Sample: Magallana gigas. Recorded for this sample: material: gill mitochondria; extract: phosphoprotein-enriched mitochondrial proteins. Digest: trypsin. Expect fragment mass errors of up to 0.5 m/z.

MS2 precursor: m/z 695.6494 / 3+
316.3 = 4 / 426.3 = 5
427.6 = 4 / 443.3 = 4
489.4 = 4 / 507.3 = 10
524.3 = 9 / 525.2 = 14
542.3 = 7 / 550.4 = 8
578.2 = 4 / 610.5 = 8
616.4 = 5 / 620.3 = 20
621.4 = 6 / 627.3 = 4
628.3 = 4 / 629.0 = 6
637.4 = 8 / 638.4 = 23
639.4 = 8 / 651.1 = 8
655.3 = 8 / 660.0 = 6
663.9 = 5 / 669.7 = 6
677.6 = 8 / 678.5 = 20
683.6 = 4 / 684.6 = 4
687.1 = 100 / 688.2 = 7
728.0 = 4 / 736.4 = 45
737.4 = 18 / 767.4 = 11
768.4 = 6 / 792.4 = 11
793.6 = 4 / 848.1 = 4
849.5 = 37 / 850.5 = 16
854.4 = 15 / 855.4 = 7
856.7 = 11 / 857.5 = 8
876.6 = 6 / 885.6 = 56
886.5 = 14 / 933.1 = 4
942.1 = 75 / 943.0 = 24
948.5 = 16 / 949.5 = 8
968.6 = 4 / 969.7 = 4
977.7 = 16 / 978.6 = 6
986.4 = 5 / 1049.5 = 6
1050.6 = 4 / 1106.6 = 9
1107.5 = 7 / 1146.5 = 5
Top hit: MALGEEKPDEMSFMDVQK
Reliability: 99%
PTMs: none | Formula: C88H141N21O31S3
Interpreted peaks:
y4: 489.4
y5 +M: 620.3
y6 +F: 767.4
y7 +S: 854.4
y11(2+): 663.9
y12(2+) +K: 728.0
y13(2+) +E: 792.4
y15(2+) +GE: 885.6
y16(2+) +L: 942.1
y17(2+) +A: 977.7
b3 +MAL: 316.3
b11(2+): 616.4
b12(2+) +S: 660.0
y5 iso1: 621.4
y6 iso1: 768.4
y7 iso1: 855.4